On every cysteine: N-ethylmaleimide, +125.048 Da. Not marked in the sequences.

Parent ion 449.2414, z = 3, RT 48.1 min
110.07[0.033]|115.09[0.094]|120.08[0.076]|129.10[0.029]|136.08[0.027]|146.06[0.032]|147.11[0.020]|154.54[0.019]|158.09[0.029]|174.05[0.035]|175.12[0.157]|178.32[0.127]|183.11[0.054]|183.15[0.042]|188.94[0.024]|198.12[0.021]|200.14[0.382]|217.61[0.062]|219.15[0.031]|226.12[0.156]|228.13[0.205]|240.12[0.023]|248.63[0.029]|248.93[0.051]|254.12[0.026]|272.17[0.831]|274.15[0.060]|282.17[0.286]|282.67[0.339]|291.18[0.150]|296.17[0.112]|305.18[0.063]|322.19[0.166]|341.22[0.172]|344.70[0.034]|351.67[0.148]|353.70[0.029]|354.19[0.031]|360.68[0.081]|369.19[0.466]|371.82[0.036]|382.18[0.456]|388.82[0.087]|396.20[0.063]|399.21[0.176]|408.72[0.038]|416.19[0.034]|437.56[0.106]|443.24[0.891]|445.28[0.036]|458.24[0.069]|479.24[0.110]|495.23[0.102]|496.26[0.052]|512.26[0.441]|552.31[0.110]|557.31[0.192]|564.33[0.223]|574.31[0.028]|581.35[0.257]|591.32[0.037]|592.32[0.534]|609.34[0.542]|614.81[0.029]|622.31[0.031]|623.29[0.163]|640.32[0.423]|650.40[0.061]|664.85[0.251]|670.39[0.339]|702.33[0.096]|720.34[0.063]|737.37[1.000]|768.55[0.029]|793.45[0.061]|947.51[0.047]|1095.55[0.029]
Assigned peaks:
y5	737.37
precursor-H2O+++	443.24
b5	609.34
b5-NH3	592.32
y5++	369.19
b3-NH3	382.18
y3	512.26
y4	640.32
a5	581.35
b3	399.21
y2	322.19
y4-NH3	623.29
y1	175.12
int(PQ)	226.12
b5-H2O++	296.17
y8++	552.31
b4-NH3	479.24
y3-NH3	495.23
y5-NH3++	360.68
imm F	120.08
y5-NH3	720.34
b5++	305.18
b4	496.26
y7	947.51
b7-H2O++	408.72
int(PQW(kyn))	416.19
b6-H2O++	344.70
y4-H2O	622.31
b6++	353.70
y1-NH3	158.09
b4++	248.63
b4-NH3++	240.12
int(PQ-CO)	198.12
Potential peptides:
* QNRPIPQW(kyn)FR, 0.90
Mods: oxidation to kynurenine on W8
Chemical formula: C61H92N20O15
Calculated monoisotopic mass: 1344.7051 Da
Intensity explained: 58%
Bond coverage: 8 of 9
Order taken from the database: Q1-N2

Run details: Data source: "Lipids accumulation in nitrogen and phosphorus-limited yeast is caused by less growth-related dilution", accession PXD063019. The study covers Yarrowia lipolytica and Rhodotorula toruloides. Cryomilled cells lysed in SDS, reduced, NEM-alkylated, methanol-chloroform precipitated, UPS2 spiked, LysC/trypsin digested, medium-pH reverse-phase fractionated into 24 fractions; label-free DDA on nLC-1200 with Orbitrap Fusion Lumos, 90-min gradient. The sample: strain: IFO0880; material: cells; method: label-free data-dependent acquisition, Orbitrap Fusion Lumos. The peptides come from proteins digested with trypsin. Fragmentation method: HCD.